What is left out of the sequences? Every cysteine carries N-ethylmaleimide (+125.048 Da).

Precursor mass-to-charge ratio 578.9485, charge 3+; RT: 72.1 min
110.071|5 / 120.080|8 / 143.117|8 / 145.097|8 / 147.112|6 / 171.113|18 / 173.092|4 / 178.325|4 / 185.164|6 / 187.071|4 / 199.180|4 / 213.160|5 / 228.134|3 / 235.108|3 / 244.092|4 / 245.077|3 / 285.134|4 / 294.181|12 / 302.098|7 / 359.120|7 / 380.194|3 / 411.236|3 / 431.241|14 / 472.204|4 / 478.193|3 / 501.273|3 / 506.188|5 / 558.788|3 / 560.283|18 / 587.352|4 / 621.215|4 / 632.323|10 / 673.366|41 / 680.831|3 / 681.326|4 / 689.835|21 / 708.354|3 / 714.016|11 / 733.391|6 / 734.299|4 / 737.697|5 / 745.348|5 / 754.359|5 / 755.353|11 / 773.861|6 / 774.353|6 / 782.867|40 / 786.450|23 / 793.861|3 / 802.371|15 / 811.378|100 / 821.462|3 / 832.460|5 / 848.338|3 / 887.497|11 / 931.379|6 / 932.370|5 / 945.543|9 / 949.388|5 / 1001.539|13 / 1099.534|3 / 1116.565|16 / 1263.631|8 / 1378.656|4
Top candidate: LGGEDFDNTLLEHFK [very strong]
PTMs: none
Chemical formula: C78H115N19O26
Error: -1.4 ppm
Intensity explained: 82%
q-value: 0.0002
Specificity: one end was not made by the enzyme
Interpreted peaks: {"y14^2": 811.378, "y5": 673.366, "y13^2": 782.867, "y6": 786.450, "y11^2": 689.835, "b2": 171.113, "y4": 560.283, "y9": 1116.565, "y14-H2O^2": 802.371, "y3": 431.241, "y8": 1001.539, "y2": 294.181, "y7": 887.497, "y10^2": 632.323, "a2": 143.117, "F immonium": 120.080, "y10": 1263.631, "internal GED": 302.098, "internal GGED": 359.120, "b9-H2O": 931.379, "y13-NH3^2": 774.353, "y13-H2O^2": 773.861, "y1": 147.112, "H immonium": 110.071, "b9-NH3": 932.370, "b9": 949.388, "y12^2": 754.359, "y12-H2O^2": 745.348, "internal GE": 187.071, "b5": 472.204, "y11": 1378.656, "internal GGE": 244.092, "b7": 734.299, "y11-NH3^2": 681.326, "internal HF": 285.134, "b3": 228.134, "y9-NH3": 1099.534, "internal FDNT": 478.193, "internal ED": 245.077, "internal LEH": 380.194, "y9^2": 558.788, "y11-H2O^2": 680.831, "y8^2": 501.273, "b8": 848.338}

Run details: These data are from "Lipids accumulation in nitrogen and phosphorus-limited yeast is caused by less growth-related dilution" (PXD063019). Species in the dataset: Yarrowia lipolytica and Rhodotorula toruloides. Sample details: strain: IFO0880; material: cells; method: label-free data-dependent acquisition, Orbitrap Fusion Lumos. For digestion, trypsin was used. Tandem mass spectra were obtained by HCD.